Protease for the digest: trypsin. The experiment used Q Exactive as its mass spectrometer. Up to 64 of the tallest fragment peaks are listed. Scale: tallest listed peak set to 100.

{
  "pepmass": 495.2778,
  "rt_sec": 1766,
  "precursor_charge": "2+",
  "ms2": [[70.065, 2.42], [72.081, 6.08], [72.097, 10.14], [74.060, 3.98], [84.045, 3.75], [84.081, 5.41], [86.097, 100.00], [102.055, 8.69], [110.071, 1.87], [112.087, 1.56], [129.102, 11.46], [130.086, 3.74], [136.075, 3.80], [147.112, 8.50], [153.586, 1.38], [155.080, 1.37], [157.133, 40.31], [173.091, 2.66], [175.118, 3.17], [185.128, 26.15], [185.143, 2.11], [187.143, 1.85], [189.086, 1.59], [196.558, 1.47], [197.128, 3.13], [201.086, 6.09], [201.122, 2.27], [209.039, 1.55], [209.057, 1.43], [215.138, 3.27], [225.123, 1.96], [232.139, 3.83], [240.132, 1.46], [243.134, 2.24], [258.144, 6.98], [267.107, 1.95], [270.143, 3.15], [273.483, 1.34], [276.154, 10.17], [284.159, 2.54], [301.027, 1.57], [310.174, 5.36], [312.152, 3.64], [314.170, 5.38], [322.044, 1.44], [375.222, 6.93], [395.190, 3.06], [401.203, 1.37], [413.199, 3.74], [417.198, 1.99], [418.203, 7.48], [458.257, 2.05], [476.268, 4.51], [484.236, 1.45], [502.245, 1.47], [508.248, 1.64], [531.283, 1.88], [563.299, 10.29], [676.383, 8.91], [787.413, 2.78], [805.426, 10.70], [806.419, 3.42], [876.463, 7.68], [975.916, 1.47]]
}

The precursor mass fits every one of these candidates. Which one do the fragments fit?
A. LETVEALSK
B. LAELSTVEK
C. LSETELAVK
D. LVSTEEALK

Answer: B, LAELSTVEK. Matched b and y ions stand at 3 for A, 10 for B, 3 for C and 2 for D.

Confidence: 99%
Fragment matches: 72.08: imm. V, 74.06: imm. T, 84.05: imm. E-H2O, 84.08: imm. K-NH3, 86.10: imm. L/I, 102.06: imm. E, 129.10: y1-H2O, 130.09: y1-NH3, 147.11: y1, 157.13: a2, 173.09: internal AE-CO, 185.13: b2, 189.09: internal ST, 201.09: internal AE, 201.12: internal LS, 215.14: internal EL-CO, 225.12: internal EL-H2O, 243.13: internal EL, 258.14: y2-H2O, 276.15: y2, 314.17: b3, 375.22: y3, 401.20: internal AELS, 417.20: internal STVE, 458.26: y4-H2O, 476.27: y4, 563.30: y5, 676.38: y6, 787.41: y7-H2O, 805.43: y7, 876.46: y8